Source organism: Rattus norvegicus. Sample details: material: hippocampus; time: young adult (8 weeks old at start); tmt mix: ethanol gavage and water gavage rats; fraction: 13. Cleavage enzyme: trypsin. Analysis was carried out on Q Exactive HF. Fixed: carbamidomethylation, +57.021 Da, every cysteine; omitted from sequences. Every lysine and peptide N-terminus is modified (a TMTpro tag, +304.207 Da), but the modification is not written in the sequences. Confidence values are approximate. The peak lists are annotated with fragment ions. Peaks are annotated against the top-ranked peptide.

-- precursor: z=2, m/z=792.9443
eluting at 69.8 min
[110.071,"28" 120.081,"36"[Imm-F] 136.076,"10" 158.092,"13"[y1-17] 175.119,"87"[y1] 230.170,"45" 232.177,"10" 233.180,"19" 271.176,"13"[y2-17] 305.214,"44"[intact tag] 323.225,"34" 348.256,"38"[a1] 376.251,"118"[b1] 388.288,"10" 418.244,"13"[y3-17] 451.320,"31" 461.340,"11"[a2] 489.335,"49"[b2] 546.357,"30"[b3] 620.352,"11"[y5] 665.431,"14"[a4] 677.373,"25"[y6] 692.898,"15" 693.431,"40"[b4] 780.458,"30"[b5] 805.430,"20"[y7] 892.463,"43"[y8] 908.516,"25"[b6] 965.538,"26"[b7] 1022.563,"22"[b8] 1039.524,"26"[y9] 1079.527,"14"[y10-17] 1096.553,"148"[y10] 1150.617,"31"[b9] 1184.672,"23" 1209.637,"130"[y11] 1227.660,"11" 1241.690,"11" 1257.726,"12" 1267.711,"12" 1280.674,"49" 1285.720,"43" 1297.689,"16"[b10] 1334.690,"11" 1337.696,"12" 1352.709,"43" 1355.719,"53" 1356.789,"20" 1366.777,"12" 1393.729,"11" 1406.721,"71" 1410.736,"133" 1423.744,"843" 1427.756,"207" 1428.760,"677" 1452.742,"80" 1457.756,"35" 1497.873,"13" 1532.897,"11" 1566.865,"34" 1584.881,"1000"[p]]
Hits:
1) AIGFSQGGQFLR (very high, 99%)
Modified residues: only the fixed ones
Formula: C66[13C]7H114N18[15N]2O19
Monoisotopic mass: 1583.8745 Da
Error: -0.3 ppm
Matched intensity: 44%
Protein: Palmitoyl-protein thioesterase 1 (Ppt1, P45479)
Residues: 111-122
Organism: Rattus norvegicus
Termini: one end was not made by the enzyme
Stretches of unproven order: none